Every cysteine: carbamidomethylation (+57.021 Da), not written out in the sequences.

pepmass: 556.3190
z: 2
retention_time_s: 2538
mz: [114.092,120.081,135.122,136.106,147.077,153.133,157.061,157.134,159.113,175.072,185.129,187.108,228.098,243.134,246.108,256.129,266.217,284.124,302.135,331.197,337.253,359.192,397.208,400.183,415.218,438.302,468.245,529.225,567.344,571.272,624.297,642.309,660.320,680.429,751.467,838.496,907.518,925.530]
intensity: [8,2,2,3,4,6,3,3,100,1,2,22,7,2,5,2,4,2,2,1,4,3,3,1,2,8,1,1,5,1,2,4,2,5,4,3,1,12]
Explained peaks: 153.133 [y1] | 266.217 [y2] | 337.253 [y3] | 438.302 [y4] | 567.344 [y5] | 680.429 [y6] | 751.467 [y7] | 838.496 [y8] | 925.530 [y9] | 187.108 [b2] | 135.122 [y1-H2O] | 136.106 [y1-NH3] | 907.518 [y9-H2O] | 256.129 [b3-H2O] | 159.113 [a2] | 147.077 [internal SS-CO] | 157.061 [internal SS-H2O] | 157.134 [internal AI-CO] | 175.072 [internal SS] | 185.129 [internal AI] | 228.098 [internal SSA-H2O] | 243.134 [internal IE] | 246.108 [internal SSA] | 284.124 [internal ETA-H2O] | 302.135 [internal ETA] | 359.192 [internal SSAI] | 415.218 [internal AIET]
Call: SVSSAIETAIK(+6.02)
Confidence in the match: 99%
PTMs: a heavy SILAC label on K11 | Chemical formula: C41[13C]6H84N12O18 | Calculated monoisotopic mass: 1110.6228 Da | Error: +0.6 ppm | Share of listed intensity explained: 89% | Bonds covered: 9 of 10 | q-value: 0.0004 | From protein: Mucin-13 (Muc13, P19467) | Observed mass: 1110.623 Da

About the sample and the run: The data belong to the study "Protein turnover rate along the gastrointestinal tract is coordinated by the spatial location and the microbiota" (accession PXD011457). The sample originates from Mus musculus. Sample details: treatment: germ-free. Cleaved with trypsin. Ion dissociation was performed by HCD.